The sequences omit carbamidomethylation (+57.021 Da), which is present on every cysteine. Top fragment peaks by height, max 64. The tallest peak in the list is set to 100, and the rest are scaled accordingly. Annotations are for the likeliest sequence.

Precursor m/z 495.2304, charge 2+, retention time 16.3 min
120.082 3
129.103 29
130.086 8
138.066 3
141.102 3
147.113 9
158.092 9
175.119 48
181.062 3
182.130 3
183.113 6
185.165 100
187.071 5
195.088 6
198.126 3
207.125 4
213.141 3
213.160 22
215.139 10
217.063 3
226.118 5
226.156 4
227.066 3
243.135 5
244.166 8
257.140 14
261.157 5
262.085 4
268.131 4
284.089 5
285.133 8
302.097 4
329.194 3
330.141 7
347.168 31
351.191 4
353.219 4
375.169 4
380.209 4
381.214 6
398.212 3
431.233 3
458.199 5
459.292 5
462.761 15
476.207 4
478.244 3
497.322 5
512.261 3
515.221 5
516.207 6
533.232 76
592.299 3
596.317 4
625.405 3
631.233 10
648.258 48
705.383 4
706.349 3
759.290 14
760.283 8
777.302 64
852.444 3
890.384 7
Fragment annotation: 175.119: y1 +R; 347.168: y3 +GD; 476.207: y4 +E; 533.232: y5 +G; 648.258: y6 +N(+0.98); 777.302: y7 +E; 890.384: y8 +I; 213.160: b2 +VI; 158.092: y1-NH3; 330.141: y3-NH3; 458.199: y4-H2O; 515.221: y5-H2O; 516.207: y5-NH3; 631.233: y6-NH3; 759.290: y7-H2O; 760.283: y7-NH3; 185.165: a2; 187.071: internal-GE; 215.139: internal-IE-CO; 243.135: internal-IE; 284.089: internal-EN(+0.98)G-H2O; 302.097: internal-EN(+0.98)G
Best candidate: VIEN(+0.98)GEGDR [confident, 99%]
Modifications: deamidation on N4
Chemical formula: C39H64N12O18
Calculated mass: 988.4462 Da
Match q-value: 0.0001
Residues the ladder does not order: G7-D8

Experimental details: Species in the dataset: Candida albicans and Proteus mirabilis HI4320. Conditions of this sample: strain: HI4320; medium: KBM cell culture medium; treatment: none (unconditioned medium); time: 5 h. The enzyme used for digestion was trypsin. The instrument used was Q Exactive HF.